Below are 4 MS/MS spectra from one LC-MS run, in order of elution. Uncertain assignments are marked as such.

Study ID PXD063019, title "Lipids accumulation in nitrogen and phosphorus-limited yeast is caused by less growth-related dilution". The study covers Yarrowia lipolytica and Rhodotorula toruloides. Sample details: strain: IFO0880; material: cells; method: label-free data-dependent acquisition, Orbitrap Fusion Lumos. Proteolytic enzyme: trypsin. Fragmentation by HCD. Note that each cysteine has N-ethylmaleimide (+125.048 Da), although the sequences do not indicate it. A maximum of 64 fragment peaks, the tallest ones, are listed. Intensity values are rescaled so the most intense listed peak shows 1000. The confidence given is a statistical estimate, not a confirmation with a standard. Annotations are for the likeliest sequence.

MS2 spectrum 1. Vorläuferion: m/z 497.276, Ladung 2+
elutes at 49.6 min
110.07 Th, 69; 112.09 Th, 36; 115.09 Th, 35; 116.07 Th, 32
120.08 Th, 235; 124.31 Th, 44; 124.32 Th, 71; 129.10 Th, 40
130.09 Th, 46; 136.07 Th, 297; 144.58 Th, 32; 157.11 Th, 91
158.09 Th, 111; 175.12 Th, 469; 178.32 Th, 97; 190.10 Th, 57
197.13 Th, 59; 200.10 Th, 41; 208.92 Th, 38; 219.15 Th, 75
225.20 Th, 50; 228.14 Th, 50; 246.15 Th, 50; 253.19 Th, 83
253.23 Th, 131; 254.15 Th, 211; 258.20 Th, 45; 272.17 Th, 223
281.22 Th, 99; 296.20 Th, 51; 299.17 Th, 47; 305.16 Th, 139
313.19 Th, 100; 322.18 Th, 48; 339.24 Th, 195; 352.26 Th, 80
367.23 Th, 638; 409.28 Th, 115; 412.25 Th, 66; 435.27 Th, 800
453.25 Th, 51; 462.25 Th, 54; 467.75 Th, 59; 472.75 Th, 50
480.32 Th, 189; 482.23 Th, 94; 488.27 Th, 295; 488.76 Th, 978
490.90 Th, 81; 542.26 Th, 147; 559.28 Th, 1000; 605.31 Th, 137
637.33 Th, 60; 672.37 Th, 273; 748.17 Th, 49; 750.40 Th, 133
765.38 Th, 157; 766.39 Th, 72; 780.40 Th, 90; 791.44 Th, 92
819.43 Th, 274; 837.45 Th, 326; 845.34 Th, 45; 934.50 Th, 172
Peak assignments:
| m/z | ion |
|---|---|
| 112.09 | imm(R-17) |
| 120.08 | imm(F) |
| 157.11 | y1-18 |
| 158.09 | y1-17 |
| 175.12 | y1 |
| 305.16 | y2-17 |
| 322.18 | y2 |
| 435.27 | y3 |
| 488.27 | prec-18^2 |
| 488.76 | prec-17^2 |
| 542.26 | b5-17 |
| 559.28 | b5 |
| 637.33 | y5 |
| 672.37 | b6 |
| 791.44 | a7 |
| 819.43 | b7 |
| 837.45 | y7 |
Match: RSISDIFR
ID confidence: 0.85
Not ruled out: something unlisted (prob. 0.15)
Theoretical neutral mass: 992.5403 Da
Backbone bonds with an ion: 5 of 7
Measured neutral mass: 992.537 Da

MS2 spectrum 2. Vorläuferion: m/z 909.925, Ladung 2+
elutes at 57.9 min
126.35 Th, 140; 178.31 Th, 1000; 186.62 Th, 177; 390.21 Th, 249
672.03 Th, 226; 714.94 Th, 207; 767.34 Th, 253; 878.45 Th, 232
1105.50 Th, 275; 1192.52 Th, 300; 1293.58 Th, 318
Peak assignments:
| m/z | ion |
|---|---|
| 1105.50 | y12 |
| 1192.52 | y13 |
| 1293.58 | y14 |
Match: LACLTSGGDSAGMNAAVR
ID confidence: 0.60
Not ruled out: something unlisted (prob. 0.40)
Measured neutral mass: 1817.835 Da

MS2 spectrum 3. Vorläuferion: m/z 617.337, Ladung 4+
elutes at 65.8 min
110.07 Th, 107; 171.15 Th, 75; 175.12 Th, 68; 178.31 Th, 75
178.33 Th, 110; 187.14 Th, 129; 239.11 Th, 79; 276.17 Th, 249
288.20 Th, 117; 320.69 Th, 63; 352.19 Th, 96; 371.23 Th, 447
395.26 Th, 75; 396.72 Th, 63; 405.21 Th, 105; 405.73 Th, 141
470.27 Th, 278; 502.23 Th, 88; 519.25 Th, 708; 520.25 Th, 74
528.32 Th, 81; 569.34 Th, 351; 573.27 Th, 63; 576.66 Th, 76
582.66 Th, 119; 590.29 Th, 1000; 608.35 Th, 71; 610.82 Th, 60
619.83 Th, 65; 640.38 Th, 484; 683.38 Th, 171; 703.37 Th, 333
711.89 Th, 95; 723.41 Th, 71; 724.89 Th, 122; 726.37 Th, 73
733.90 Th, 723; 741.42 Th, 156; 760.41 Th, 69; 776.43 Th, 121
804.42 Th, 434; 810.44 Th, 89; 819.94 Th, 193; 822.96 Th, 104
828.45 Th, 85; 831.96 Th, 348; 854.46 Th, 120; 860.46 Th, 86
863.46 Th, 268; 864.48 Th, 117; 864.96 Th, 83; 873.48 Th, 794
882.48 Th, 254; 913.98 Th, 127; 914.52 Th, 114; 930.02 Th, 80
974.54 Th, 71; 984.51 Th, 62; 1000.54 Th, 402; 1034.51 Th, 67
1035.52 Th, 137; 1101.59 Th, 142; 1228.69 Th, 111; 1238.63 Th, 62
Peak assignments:
| m/z | ion |
|---|---|
| 110.07 | imm(H) |
| 175.12 | y1 |
| 239.11 | int HT |
| 276.17 | y2 |
| 320.69 | b6^2 |
| 352.19 | int LHT |
| 371.23 | int VVAT |
| 405.21 | y3 |
| 405.73 | b8-18^2 |
| 470.27 | b4 |
| 502.23 | y4-17 |
| 519.25 | y4 |
| 569.34 | b5 |
| 573.27 | y5-17 |
| 590.29 | y5 |
| 610.82 | y11-18^2 |
| 619.83 | y11^2 |
| 640.38 | b6 |
| 683.38 | b13^2 |
| 703.37 | y6 |
| 723.41 | b7-18 |
| 724.89 | b14-18^2 |
| 733.90 | b14^2 |
| 741.42 | b7 |
| 776.43 | y14^2 |
| 804.42 | y7 |
| 810.44 | b8-18 |
| 819.94 | y15^2 |
| 822.96 | b16-18^2 |
| 831.96 | b16^2 |
| 854.46 | y16-18^2 |
| 863.46 | y16^2 |
| 873.48 | b17-18^2 |
| 882.48 | b17^2 |
| 913.98 | y17^2 |
| 930.02 | b18-18^2 |
| 974.54 | b19^2 |
| 984.51 | b10-18 |
| 1000.54 | y9 |
| 1101.59 | y10 |
| 1228.69 | b12 |
Match: DRVVVATSSSLLHTPVTLANETR
ID confidence: 0.99
Theoretical neutral mass: 2465.3238 Da
Backbone bonds with an ion: 16 of 22
Measured neutral mass: 2465.319 Da

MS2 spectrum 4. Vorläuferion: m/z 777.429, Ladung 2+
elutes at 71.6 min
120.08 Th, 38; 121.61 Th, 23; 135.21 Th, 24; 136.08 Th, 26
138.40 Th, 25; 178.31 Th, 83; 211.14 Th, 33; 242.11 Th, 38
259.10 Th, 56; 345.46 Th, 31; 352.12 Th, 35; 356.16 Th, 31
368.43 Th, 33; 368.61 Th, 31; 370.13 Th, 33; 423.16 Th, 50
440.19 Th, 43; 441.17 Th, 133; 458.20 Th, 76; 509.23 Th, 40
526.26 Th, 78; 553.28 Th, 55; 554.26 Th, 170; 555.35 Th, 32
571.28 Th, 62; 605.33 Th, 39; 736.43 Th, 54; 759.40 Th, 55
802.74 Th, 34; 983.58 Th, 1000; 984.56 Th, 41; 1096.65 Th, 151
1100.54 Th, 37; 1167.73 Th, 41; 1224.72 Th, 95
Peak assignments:
| m/z | ion |
|---|---|
| 211.14 | int LP |
| 259.10 | b3 |
| 370.13 | b5-17 |
| 440.19 | b6-18 |
| 441.17 | b6-17 |
| 458.20 | b6 |
| 553.28 | b7-18 |
| 554.26 | b7-17 |
| 571.28 | b7 |
| 983.58 | y9 |
| 1096.65 | y10 |
| 1224.72 | y12 |
Match: SGNAGALPPDLSLITK
ID confidence: 0.90
Theoretical neutral mass: 1552.8461 Da
Backbone bonds with an ion: 4 of 15
Measured neutral mass: 1552.843 Da